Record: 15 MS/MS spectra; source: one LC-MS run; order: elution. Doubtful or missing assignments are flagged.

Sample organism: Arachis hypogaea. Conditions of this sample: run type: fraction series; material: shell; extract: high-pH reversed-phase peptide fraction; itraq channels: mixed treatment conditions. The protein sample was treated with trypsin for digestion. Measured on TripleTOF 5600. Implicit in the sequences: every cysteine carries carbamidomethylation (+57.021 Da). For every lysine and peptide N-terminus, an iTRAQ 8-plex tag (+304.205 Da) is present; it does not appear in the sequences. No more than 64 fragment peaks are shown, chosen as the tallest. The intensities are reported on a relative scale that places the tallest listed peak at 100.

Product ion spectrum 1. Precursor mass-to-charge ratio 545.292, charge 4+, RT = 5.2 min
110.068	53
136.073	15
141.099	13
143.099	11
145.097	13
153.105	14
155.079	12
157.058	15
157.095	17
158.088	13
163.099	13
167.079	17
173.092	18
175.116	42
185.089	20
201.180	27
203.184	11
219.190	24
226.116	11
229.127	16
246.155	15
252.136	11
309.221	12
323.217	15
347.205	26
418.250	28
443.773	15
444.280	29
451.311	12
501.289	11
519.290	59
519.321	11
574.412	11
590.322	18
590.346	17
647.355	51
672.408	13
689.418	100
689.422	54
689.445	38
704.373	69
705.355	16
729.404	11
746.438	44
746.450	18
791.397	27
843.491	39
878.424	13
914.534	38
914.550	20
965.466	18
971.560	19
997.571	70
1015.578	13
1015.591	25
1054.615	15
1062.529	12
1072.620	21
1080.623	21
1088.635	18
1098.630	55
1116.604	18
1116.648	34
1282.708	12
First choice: RLN(deam)GPATTPSSSGGATATAR 0.95
Molecular formula: C82[13C]7H152N29[15N]O33
Measured neutral mass: 2177.139 Da
Order taken from the database: R1-N3, T16-A17
Fragment annotation: 145.097 [int(AT-CO)] | 173.092 [int(AT)] | 175.116 [y1] | 226.116 [int(GPA)] | 229.127 [y2-NH3] | 246.155 [y2] | 347.205 [y3] | 519.290 [y5] | 590.322 [y6] | 647.355 [y7] | 672.408 [b3-NH3] | 689.422 [b3] | 704.373 [y8] | 746.450 [b4] | 791.397 [y9] | 843.491 [b5] | 878.424 [y10] | 914.534 [b6] | 965.466 [y11] | 997.571 [b7-H2O] | 1015.578 [b7] | 1062.529 [y12] | 1088.635 [a8] | 1098.630 [b8-H2O] | 1116.648 [b8] | 1282.708 [b10-H2O]

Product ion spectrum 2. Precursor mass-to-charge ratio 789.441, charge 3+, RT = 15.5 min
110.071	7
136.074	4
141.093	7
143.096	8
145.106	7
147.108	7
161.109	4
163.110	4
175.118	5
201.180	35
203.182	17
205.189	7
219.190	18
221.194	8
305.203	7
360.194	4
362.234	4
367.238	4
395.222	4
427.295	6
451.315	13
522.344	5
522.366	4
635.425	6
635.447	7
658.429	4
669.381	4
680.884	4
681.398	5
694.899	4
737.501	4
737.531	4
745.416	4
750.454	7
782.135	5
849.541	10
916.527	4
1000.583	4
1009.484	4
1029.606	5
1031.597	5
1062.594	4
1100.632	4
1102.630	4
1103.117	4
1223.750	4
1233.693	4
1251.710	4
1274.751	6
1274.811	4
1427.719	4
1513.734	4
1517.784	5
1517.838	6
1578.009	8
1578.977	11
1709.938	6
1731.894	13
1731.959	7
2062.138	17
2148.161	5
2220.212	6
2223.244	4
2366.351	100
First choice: unassigned
Measured neutral mass: 2365.301 Da

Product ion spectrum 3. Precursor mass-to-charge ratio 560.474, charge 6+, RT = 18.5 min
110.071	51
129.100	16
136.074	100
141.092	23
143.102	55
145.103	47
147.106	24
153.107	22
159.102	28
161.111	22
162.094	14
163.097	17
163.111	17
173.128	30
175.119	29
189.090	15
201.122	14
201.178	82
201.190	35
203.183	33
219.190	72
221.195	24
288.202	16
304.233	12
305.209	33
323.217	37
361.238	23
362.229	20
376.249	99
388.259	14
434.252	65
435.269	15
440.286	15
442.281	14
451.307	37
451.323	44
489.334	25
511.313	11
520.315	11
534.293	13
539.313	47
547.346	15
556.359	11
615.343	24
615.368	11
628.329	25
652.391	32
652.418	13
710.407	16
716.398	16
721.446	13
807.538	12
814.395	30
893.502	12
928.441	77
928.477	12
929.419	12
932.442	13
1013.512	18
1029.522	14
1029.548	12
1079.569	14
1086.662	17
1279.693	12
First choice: AYYEKIAGVFEMNFPRKPER 0.20; else HADADNILVIQQGQATVTVAN(deam)GN(deam)NRK 0.20; else HADADNILVIQQGQATVTVAN(deam)GNN(deam)RK 0.10
Measured neutral mass: 3356.800 Da
Fragment annotation (best match): 136.074 [imm Y] | 175.119 [y1] | 376.249 [b1] | 511.313 [a2] | 539.313 [b2] | 1086.662 [y6]

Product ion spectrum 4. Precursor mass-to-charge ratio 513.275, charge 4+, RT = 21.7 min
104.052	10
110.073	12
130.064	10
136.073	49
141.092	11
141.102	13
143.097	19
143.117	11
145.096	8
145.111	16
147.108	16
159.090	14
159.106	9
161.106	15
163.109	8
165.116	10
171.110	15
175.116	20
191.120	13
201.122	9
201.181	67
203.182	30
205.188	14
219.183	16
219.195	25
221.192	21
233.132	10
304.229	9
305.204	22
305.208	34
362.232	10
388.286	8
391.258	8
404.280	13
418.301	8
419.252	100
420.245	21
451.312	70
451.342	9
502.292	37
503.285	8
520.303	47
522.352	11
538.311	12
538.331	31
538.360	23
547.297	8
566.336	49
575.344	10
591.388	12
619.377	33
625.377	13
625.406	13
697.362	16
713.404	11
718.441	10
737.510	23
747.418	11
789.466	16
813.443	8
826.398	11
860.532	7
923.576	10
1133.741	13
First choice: NTVVAAFDNGMSSK isolated at M+1 0.60; else NTVVAAFDN(deam)GMSSK 0.35
A deamidated peptide is hard to tell from a heavier isotope of the unmodified one.
Measured neutral mass: 2049.071 Da (M+1 peak)
Fragment annotation (best match): 104.052 [imm M] | 391.258 [a1] | 419.252 [b1] | 451.312 [y1] | 502.292 [b2-H2O] | 503.285 [b2-NH3] | 520.303 [b2] | 538.360 [y2] | 591.388 [a3] | 619.377 [b3] | 625.377 [y3] | 718.441 [b4] | 789.466 [b5] | 813.443 [y5]

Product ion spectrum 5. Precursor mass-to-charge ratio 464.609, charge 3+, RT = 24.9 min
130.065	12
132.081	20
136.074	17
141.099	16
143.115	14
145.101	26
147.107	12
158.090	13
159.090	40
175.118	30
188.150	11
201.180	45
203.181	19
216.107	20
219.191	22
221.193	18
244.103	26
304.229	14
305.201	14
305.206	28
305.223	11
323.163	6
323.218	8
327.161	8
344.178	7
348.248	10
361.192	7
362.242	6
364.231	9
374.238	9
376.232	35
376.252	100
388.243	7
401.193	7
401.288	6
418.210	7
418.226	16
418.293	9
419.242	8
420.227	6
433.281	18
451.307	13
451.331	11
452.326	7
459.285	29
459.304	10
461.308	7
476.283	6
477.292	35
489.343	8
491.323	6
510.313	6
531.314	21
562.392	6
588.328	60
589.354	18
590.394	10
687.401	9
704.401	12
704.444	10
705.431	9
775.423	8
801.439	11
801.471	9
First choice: ATLNVGIGWR isolated at M+1 0.98
Molecular formula: C56[13C]7H103N18[15N]O16
Measured neutral mass: 1390.805 Da (M+1 peak)
Order taken from the database: none
Fragment annotation: 158.090 [y1-NH3] | 159.090 [imm W] | 175.118 [y1] | 344.178 [y2-NH3] | 348.248 [a1] | 361.192 [y2] | 376.252 [b1] | 401.193 [y3-NH3] | 418.226 [y3] | 459.285 [b2-H2O] | 477.292 [b2] | 531.314 [y4] | 562.392 [a3] | 588.328 [y5] | 687.401 [y6] | 801.439 [y7]

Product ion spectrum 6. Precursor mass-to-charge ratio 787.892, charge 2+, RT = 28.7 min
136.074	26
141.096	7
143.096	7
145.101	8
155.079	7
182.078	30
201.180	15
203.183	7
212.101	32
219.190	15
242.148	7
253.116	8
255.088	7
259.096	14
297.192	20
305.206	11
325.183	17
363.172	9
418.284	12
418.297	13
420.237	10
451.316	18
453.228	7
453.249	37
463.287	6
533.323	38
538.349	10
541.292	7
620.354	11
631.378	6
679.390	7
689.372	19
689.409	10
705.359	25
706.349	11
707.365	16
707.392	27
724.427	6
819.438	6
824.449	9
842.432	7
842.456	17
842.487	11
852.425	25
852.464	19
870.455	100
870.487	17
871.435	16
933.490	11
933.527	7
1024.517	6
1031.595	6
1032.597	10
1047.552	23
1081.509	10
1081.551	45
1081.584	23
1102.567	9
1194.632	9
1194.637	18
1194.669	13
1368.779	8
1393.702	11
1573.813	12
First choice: LDSSYPGGLQAY 0.99
Molecular formula: C64[13C]7H107N16[15N]O23
Measured neutral mass: 1573.769 Da
Termini: one end was not made by the enzyme
Order taken from the database: P6-G7
Fragment annotation: 136.074 [imm Y] | 182.078 [y1] | 212.101 [int(PGG)] | 253.116 [y2] | 418.297 [b1] | 453.249 [int(PGGLQ)] | 533.323 [b2] | 620.354 [b3] | 679.390 [a4] | 689.372 [b4-H2O] | 705.359 [y7] | 707.392 [b4] | 842.456 [a5] | 852.425 [b5-H2O] | 870.455 [b5] | 1024.517 [b7] | 1081.551 [b8] | 1194.632 [b9] | 1393.702 [b11]

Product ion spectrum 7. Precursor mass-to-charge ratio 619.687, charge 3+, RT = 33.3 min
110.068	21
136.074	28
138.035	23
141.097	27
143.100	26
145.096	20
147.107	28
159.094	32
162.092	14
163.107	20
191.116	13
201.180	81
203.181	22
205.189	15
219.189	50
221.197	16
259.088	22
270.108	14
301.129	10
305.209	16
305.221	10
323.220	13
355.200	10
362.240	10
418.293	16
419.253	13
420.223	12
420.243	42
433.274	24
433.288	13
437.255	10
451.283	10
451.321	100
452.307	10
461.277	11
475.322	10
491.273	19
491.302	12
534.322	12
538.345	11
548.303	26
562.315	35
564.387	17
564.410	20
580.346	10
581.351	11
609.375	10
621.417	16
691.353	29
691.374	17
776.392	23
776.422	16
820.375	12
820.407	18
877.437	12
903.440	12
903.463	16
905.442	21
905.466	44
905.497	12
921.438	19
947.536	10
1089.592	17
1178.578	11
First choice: DAAEETLSGLLK isolated at M+2 0.99
Molecular formula: C67[13C]14H139N19[15N]2O27
Measured neutral mass: 1856.039 Da (M+2 peak)
Order taken from the database: L7-G9
Fragment annotation: 420.243 [b1] | 451.321 [y1] | 491.273 [b2] | 534.322 [a3] | 562.315 [b3] | 564.410 [y2] | 691.353 [b4] | 820.407 [b5] | 903.440 [b6-H2O] | 921.438 [b6] | 1178.578 [b9]

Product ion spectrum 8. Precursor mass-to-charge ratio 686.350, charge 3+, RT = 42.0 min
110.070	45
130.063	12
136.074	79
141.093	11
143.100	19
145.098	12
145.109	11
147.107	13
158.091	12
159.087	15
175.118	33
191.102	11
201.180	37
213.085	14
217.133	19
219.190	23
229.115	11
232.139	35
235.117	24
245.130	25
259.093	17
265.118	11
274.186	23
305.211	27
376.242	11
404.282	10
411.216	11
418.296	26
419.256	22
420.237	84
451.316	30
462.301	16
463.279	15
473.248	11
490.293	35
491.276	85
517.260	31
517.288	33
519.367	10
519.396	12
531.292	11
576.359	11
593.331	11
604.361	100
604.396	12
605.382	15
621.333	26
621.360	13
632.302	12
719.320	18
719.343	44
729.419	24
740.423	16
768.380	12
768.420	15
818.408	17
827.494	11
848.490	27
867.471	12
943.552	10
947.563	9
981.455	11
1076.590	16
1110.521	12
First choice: DAIPFVEYVSN(deam)GGEVR 0.85
Molecular formula: C85[13C]7H141N22[15N]O30
Measured neutral mass: 2056.028 Da
Order taken from the database: P4-F5, N11-E14
Fragment annotation: 136.074 [imm Y] | 158.091 [y1-NH3] | 175.118 [y1] | 217.133 [int(PF-CO)] | 245.130 [int(PF)] | 274.186 [y2] | 305.211 [tag ion] | 420.237 [b1] | 463.279 [a2] | 491.276 [b2] | 576.359 [a3] | 604.361 [b3] | 632.302 [y6] | 719.343 [y7] | 818.408 [y8] | 848.490 [b5] | 947.563 [b6] | 981.455 [y9] | 1076.590 [b7] | 1110.521 [y10]

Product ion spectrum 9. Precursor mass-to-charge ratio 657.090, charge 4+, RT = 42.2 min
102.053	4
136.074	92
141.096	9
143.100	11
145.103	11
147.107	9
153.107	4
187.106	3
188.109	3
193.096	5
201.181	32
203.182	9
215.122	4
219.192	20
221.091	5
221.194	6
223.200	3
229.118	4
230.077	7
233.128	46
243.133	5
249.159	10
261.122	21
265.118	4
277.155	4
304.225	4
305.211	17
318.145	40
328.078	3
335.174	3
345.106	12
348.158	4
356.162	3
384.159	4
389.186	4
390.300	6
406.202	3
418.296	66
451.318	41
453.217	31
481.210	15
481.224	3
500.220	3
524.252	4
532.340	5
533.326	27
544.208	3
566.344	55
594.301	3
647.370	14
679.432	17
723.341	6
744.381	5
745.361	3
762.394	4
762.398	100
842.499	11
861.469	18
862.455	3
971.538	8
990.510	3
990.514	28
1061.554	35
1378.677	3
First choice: IN(deam)NDVEAPYGYIEYLDK 0.60; else INN(deam)DVEAPYGYIEYLDK 0.35
Too few site-determining ions to place the modification firmly.
Measured neutral mass: 2624.331 Da
Fragment annotation (best match): 136.074 [imm Y] | 221.091 [int(YG)] | 229.118 [int(VE)] | 230.077 [int(N(deam)N)] | 233.128 [int(PY-CO)] | 243.133 [int(IE)] | 249.159 [int(YI-CO)] | 261.122 [int(PY)] | 277.155 [int(YI)] | 318.145 [int(PYG)] | 345.106 [int(N(deam)ND)] | 384.159 [int(YGY)] | 389.186 [int(APYG)] | 390.300 [a1] | 406.202 [int(YIE)] | 418.296 [b1] | 451.318 [y1] | 481.210 [int(PYGY)] | 533.326 [b2] | 566.344 [y2] | 647.370 [b3] | 679.432 [y3] | 723.341 [int(PYGYIE)] | 744.381 [b4-H2O] | 745.361 [b4-NH3] | 762.394 [b4] | 842.499 [y4] | 861.469 [b5] | 971.538 [y5] | 990.510 [b6] | 1061.554 [b7] | 1378.677 [b10]

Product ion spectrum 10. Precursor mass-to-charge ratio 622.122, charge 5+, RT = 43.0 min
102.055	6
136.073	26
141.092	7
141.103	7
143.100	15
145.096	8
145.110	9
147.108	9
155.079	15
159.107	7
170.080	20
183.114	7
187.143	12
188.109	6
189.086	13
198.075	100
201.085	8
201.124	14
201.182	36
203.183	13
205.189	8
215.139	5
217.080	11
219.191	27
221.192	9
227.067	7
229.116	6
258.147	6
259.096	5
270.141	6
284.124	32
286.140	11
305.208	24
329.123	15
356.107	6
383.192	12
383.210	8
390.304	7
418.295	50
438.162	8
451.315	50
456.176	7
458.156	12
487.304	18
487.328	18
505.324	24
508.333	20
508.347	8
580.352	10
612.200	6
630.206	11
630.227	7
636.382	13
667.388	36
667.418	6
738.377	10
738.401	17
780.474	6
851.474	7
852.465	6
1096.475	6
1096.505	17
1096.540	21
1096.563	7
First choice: ISMSEEDLLN(deam)GPGEVYSVTLSEK 0.60; else ISMSEEDLLNGPGEVYSVTLSEK isolated at M+1 0.30
A deamidated peptide is hard to tell from a heavier isotope of the unmodified one.
Measured neutral mass: 3105.574 Da
Fragment annotation (best match): 102.055 [imm E] | 136.073 [imm Y] | 284.124 [int(PGE)] | 286.140 [int(LN(deam)G)] | 305.208 [tag ion] | 383.192 [int(LN(deam)GP)] | 390.304 [a1] | 418.295 [b1] | 451.315 [y1] | 505.324 [b2] | 580.352 [y2] | 667.388 [y3] | 780.474 [y4] | 1096.505 [b7]

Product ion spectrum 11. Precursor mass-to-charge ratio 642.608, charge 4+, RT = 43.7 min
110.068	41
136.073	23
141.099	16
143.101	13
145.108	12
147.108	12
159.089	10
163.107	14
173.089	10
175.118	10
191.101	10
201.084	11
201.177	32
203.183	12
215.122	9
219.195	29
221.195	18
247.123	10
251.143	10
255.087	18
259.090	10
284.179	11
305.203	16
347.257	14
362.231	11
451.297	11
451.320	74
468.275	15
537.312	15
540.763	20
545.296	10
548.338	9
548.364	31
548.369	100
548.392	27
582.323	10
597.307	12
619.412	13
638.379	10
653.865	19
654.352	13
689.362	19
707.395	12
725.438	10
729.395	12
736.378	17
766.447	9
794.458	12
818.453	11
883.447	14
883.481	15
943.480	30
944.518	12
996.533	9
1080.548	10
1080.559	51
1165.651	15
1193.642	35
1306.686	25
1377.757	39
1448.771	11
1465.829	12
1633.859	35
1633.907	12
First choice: YNFVDHLLAAQGLAEAPK isolated at M+2 0.95
Molecular formula: C104[13C]14H185N29[15N]2O32
Measured neutral mass: 2566.403 Da (M+2 peak)
Order taken from the database: V4-D5, Q11-G12, L13-E15
Fragment annotation: 136.073 [imm Y] | 451.320 [y1] | 468.275 [b1] | 548.369 [y2] | 582.323 [b2] | 597.307 [b7++] | 619.412 [y3] | 653.865 [b8++] | 729.395 [b3] | 943.480 [b5] | 1080.548 [b6] | 1193.642 [b7] | 1306.686 [b8] | 1377.757 [b9] | 1448.771 [b10] | 1633.859 [b12]

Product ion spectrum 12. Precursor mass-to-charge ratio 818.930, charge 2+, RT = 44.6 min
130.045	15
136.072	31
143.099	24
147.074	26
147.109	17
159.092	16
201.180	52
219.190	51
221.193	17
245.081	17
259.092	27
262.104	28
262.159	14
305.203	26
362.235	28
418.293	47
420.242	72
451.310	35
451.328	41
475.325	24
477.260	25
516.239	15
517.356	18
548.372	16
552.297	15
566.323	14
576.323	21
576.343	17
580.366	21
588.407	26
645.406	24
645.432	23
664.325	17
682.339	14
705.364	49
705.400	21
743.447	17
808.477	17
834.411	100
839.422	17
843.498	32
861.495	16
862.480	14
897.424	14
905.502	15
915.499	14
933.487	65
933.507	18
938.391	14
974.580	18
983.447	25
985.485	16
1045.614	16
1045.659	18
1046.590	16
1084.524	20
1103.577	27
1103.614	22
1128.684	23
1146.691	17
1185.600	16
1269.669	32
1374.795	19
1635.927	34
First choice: LLNESLATLDDQ isolated at M+1 0.80
Measured neutral mass: 1635.845 Da (M+1 peak)
Fragment annotation: 147.074 [y1] | 245.081 [y2-NH3] | 262.104 [y2] | 418.293 [b1] | 645.432 [b3] | 843.498 [b5-H2O] | 861.495 [b5] | 974.580 [b6] | 1045.614 [b7] | 1374.795 [b10]

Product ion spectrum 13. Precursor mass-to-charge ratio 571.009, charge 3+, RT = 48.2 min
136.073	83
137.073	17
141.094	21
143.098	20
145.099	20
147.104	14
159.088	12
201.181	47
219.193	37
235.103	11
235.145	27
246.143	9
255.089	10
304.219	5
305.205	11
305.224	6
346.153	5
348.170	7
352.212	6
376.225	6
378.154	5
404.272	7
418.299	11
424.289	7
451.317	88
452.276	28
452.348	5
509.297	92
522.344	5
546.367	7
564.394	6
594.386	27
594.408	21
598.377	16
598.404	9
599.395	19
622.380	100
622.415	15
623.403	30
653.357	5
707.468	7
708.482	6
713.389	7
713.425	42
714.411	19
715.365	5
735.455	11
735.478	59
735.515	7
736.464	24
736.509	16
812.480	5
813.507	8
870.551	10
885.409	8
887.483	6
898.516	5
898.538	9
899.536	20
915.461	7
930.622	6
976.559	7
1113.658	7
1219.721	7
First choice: FGLIYVDFK isolated at M+1 0.99
Molecular formula: C70[13C]14H128N16[15N]2O19
Measured neutral mass: 1710.005 Da (M+1 peak)
Order taken from the database: none
Fragment annotation: 136.073 [imm Y] | 376.225 [int(IYV)] | 424.289 [a1] | 451.317 [y1] | 452.276 [b1] | 509.297 [b2] | 594.386 [a3] | 598.377 [y2] | 622.380 [b3] | 713.425 [y3] | 735.478 [b4] | 812.480 [y4] | 898.538 [b5] | 899.536 [b5 isotope]

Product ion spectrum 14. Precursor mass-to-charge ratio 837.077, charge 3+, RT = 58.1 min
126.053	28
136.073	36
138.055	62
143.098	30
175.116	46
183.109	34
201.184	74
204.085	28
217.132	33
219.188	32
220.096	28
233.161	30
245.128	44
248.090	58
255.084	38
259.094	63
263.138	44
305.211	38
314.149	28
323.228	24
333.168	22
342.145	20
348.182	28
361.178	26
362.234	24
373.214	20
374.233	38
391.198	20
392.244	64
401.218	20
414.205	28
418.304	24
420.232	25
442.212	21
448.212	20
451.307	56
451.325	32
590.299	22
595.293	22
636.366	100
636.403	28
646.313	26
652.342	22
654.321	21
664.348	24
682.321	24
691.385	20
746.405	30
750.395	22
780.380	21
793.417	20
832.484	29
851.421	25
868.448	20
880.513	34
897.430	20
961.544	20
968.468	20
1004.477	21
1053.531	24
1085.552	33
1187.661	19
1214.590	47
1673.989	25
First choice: SPFPFSQTVEAFSFLETN(deam)R 0.40
Measured neutral mass: 2508.209 Da
Fragment annotation: 175.116 [y1] | 305.211 [tag ion] | 391.198 [y3] | 392.244 [b1] | 636.366 [b3] | 780.380 [y6] | 1214.590 [y10]

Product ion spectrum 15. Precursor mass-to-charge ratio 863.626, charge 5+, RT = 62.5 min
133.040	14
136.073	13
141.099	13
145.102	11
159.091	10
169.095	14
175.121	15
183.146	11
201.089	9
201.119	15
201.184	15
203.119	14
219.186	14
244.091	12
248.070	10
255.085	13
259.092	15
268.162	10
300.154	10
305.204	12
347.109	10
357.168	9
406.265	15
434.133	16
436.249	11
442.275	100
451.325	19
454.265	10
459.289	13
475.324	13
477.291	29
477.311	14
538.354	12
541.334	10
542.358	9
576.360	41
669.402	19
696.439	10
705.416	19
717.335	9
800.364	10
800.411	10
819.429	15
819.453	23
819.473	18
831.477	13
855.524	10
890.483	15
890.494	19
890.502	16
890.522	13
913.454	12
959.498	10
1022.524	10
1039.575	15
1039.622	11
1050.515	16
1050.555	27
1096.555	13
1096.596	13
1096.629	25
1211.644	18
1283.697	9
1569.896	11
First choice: TAVENACPAVVSCADIVALAAEVSSELAN(deam)GPSWQVPLGR 0.75; else TAVENACPAVVSCADIVALAAEVSSELANGPSWQVPLGR isolated at M+1 0.15
A deamidated peptide is hard to tell from a heavier isotope of the unmodified one.
Measured neutral mass: 4313.094 Da
Fragment annotation (best match): 159.091 [imm W] | 175.121 [y1] | 406.265 [b1] | 434.133 [int(SCAD)] | 442.275 [y4] | 454.265 [int(PAVVS)] | 459.289 [b2-H2O] | 477.291 [b2] | 576.360 [b3] | 669.402 [y6] | 705.416 [b4] | 819.453 [b5] | 890.494 [b6] | 1022.524 [y9-NH3] | 1039.575 [y9] | 1050.515 [b7] | 1096.596 [y10]